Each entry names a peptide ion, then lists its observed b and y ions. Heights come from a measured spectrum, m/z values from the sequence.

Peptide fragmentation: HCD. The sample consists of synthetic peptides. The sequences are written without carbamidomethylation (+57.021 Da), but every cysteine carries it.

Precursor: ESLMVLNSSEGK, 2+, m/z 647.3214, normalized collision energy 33
147.113 100 y1
204.134 2 y2
217.082 8 b2
330.166 4 b3
461.206 2 b4
507.241 4 y5
621.284 5 y6
734.368 27 y7
833.436 10 y8
961.466 4 b9
964.477 8 y9
1077.561 2 y10
1147.530 11 b11

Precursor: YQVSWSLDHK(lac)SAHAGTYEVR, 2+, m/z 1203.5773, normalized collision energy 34
175.119 42 y1
274.187 51 y2
292.129 100 b2
391.198 21 b3
478.230 14 b4
714.355 22 y12++
724.362 29 y6
795.400 43 y7
932.458 44 y8
1003.496 23 y9
1090.528 57 y10
1290.644 28 y11
1427.703 39 y12
1542.729 21 y13
1655.814 14 y14

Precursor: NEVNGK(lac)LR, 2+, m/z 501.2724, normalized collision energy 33
175.119 25 y1
244.093 51 b2
288.203 11 y2
343.161 15 b3
488.319 4 y3
545.341 29 y4
659.383 100 y5
758.452 85 y6
887.495 4 y7